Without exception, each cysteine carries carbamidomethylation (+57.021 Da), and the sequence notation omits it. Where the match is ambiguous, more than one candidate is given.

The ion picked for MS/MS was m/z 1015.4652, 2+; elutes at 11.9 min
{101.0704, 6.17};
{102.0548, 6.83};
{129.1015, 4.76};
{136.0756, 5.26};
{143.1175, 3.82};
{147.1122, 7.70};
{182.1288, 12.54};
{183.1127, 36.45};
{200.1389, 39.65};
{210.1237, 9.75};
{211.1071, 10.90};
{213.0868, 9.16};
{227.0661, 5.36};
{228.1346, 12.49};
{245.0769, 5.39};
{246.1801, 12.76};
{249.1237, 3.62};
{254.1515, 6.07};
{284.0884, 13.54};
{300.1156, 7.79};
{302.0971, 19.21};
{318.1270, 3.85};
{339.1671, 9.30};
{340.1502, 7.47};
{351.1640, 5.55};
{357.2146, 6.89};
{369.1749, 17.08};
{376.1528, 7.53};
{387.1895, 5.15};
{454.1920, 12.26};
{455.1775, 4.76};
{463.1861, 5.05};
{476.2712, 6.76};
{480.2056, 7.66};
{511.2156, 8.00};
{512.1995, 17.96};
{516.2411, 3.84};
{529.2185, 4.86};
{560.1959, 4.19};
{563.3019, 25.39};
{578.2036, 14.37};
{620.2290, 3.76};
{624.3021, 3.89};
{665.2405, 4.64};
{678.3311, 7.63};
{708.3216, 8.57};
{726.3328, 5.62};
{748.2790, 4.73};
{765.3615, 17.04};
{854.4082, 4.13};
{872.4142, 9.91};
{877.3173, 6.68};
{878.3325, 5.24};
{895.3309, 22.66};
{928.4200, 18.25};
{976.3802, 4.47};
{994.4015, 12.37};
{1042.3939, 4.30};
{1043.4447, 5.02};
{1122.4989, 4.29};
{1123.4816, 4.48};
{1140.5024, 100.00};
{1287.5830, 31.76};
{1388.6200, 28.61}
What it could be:
1) QVEDGLTFPDYSDSTEVK (0.99)
Mods: none | Elemental formula: C88H132N20O35 | Error: -0.3 ppm | Bonds covered: 13 of 17 | Residues the ladder does not order: Q1-V2, E3-G5, T15-E16
Marked peaks: y1 147.11 | y2 246.18 | y4 476.27 | y5 563.30 | y6 678.33 | y7 765.36 | y8 928.42 | y9 1043.44 | y10 1140.50 | y11 1287.58 | y12 1388.62 | b2 228.13 | b5 529.22 | y1-H2O 129.10 | y3-H2O 357.21 | y10-H2O 1122.50 | y10-NH3 1123.48 | b2-H2O 210.12 | b2-NH3 211.11 | b3-H2O 339.17 | b3-NH3 340.15 | b4-H2O 454.19 | b4-NH3 455.18 | b5-H2O 511.22 | b5-NH3 512.20 | b6-H2O 624.30 | b7-NH3 726.33 | b8-H2O 872.41 | a1 101.07 | a2 200.14 | int(PD) 213.09 | int(ED-H2O) 227.07 | int(ED) 245.08 | int(TF) 249.12 | int(EDG-H2O) 284.09 | int(STE-H2O) 300.12 | int(EDG) 302.10 | int(STE) 318.13 | int(DGLT) 387.19 | int(PDYSD) 578.20 | int(PDYSDS) 665.24 | imm(E) 102.05 | imm(Y) 136.08

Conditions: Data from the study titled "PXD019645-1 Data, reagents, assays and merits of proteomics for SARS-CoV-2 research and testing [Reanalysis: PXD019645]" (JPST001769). Proteolysis was carried out with trypsin. Measurements were performed with Orbitrap Fusion Lumos as the instrument.